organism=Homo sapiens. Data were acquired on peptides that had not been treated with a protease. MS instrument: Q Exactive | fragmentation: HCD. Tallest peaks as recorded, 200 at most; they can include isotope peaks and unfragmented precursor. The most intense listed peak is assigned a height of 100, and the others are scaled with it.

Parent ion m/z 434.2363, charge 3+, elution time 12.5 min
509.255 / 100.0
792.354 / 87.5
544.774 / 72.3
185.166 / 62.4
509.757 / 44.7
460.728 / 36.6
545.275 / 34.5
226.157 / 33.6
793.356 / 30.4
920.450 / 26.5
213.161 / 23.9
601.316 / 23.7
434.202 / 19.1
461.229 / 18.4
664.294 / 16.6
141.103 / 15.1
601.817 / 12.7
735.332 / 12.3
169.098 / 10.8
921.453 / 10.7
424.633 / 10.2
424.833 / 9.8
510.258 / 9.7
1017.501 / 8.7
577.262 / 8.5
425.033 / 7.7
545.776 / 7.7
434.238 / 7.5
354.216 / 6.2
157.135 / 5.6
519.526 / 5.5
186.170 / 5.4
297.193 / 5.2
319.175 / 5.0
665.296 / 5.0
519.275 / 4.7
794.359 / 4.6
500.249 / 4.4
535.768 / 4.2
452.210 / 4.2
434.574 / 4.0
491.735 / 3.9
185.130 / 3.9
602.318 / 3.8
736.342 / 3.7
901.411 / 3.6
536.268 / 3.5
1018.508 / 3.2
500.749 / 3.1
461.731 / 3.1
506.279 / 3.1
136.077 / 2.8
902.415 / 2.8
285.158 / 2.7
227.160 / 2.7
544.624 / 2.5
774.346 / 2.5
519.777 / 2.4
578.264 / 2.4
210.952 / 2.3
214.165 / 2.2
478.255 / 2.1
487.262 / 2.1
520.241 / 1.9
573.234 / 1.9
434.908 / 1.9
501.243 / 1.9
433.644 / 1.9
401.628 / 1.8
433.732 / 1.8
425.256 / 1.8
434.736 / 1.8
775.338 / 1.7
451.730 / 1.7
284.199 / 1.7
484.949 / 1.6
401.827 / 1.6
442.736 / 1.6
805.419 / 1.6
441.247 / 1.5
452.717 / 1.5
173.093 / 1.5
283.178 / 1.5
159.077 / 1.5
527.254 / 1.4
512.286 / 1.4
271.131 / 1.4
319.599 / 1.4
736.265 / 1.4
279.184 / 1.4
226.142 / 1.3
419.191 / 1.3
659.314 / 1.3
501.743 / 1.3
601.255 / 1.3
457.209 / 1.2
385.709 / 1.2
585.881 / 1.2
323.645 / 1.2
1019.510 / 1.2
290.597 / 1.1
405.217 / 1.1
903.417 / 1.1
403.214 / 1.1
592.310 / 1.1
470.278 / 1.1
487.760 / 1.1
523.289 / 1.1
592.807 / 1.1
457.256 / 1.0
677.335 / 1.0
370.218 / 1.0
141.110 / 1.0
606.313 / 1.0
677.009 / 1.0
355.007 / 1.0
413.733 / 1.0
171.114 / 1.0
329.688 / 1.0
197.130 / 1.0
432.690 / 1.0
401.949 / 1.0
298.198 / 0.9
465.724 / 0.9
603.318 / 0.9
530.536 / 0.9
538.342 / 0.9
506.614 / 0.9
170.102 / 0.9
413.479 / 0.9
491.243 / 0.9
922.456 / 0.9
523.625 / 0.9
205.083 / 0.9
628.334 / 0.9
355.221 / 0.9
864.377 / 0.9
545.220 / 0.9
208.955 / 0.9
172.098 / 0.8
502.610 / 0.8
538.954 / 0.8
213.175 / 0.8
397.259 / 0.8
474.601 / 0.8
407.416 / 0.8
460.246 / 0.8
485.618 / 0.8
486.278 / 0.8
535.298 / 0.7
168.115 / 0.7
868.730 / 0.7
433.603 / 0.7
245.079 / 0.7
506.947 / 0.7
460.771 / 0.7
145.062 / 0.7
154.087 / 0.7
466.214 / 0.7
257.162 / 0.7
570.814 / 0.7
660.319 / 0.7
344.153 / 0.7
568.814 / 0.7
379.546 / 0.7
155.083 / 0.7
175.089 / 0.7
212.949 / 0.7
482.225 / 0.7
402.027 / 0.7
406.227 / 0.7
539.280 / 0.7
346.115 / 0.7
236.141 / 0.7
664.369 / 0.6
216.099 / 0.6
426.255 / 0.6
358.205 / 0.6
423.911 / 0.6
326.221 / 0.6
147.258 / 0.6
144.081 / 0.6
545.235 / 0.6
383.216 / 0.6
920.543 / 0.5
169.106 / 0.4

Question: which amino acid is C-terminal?
D, aspartate.

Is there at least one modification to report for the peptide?
Modifications to report: none.

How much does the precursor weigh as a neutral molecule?
1299.687 Da, calculated as (m/z − 1.00728) × 3.

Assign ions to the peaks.
141.103 internal AP-CO, 145.062 internal SG, 157.135 internal LA-CO, 159.077 internal AS, 169.098 internal AP, 170.102 internal AP+i, 185.130 internal LA, 185.166 a2, 186.170 a2+i, 213.161 b2, 214.165 b2+i, 216.099 internal GAS, 226.157 internal PK, 227.160 internal PK+i, 245.079 y2-H2O, 257.162 internal KGA, 283.178 internal PKG, 284.199 b3, 297.193 internal APK, 298.198 internal APK+i, 323.645 y6-H2O²⁺, 354.216 internal APKG, 355.221 internal APKG+i, 419.191 y3, 434.238 precursor³⁺, 434.574 precursor³⁺+i, 434.908 precursor³⁺+2i, 441.247 internal PKGAS, 452.210 y9-NH3²⁺, 452.717 y9-NH3²⁺+i, 460.728 y9²⁺, 461.229 y9²⁺+i, 461.731 y9²⁺+2i, 500.249 y10-H2O²⁺, 500.749 y10-H2O²⁺+i, 509.255 y10²⁺, 509.757 y10²⁺+i, 510.258 y10²⁺+2i, 520.241 y4, 535.768 y11-H2O²⁺, 536.268 y11-H2O²⁺+i, 544.774 y11²⁺, 545.275 y11²⁺+i, 545.776 y11²⁺+2i, 577.262 y5, 578.264 y5+i, 592.310 y12-H2O²⁺, 592.807 y12-H2O²⁺+i, 601.316 y12²⁺, 601.817 y12²⁺+i, 602.318 y12²⁺+2i, 664.294 y6, 665.296 y6+i, 735.332 y7, 736.342 y7+i, 774.346 y8-H2O, 792.354 y8, 793.356 y8+i, 794.359 y8+2i, 920.450 y9, 921.453 y9+i, 922.456 y9+2i, 1017.501 y10, 1018.508 y10+i, 1019.510 y10+2i

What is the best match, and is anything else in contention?
VLAPKGASGTRED
Certainty: 0.99
Could also be: none

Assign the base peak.
The peak at m/z 509.255 comes from y10²⁺, that is, the last 10 residues (PKGASGTRED), charge 2+.